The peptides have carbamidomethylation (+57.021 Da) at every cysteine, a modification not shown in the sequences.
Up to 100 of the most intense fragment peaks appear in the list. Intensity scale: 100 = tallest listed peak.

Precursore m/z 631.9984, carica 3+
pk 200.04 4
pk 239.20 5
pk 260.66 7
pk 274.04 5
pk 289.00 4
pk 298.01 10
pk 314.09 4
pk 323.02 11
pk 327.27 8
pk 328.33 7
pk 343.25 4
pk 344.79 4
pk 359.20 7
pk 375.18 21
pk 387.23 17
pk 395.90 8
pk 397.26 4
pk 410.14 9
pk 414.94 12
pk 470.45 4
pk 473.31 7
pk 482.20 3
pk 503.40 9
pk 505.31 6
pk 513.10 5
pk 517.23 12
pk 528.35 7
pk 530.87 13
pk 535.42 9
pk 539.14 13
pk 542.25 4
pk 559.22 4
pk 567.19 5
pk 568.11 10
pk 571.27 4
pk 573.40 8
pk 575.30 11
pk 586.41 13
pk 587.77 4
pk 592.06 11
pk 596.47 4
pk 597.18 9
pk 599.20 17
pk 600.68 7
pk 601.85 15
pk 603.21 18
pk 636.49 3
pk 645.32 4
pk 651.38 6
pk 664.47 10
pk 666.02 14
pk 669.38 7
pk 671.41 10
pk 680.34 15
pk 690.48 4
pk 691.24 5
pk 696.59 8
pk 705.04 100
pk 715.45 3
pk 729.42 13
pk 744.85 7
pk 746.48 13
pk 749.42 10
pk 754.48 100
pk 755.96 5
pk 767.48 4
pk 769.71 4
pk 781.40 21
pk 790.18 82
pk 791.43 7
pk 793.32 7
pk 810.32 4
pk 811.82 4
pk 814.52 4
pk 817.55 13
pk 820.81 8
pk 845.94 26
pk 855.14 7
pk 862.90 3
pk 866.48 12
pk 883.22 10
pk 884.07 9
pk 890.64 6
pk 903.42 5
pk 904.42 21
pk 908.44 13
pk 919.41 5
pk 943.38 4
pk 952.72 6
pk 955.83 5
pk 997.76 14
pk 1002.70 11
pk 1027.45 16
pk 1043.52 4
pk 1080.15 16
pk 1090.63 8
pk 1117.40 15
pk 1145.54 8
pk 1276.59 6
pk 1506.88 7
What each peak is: 298.01 [b3-H2O], 375.18 [y6++], 387.23 [b4], 503.40 [y13+++], 535.42 [y4], 539.14 [b6-H2O], 573.40 [b11++], 636.49 [y5], 669.38 [y11++], 671.41 [b13-H2O++], 680.34 [b13++], 705.04 [y12++], 749.42 [y6], 754.48 [y13++], 790.18 [y14++], 810.32 [b15++], 814.52 [b8], 883.22 [y16++], 1145.54 [b11], 1506.88 [b14]
Interpretation: (fo)-TGEAVAEKDSEITFIKK (favoured)

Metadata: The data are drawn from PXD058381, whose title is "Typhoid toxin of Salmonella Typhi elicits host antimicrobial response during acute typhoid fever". Derived from Homo sapiens. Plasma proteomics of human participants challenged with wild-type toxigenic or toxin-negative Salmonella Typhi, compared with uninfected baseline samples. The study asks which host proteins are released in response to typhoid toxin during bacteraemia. Sample details: material: blood plasma, immunodepleted of 14 abundant proteins. The proteins were cleaved with trypsin. Precursors were fragmented using CID; instrument: LTQ Orbitrap Elite. Fragment tolerance: 0.5 m/z.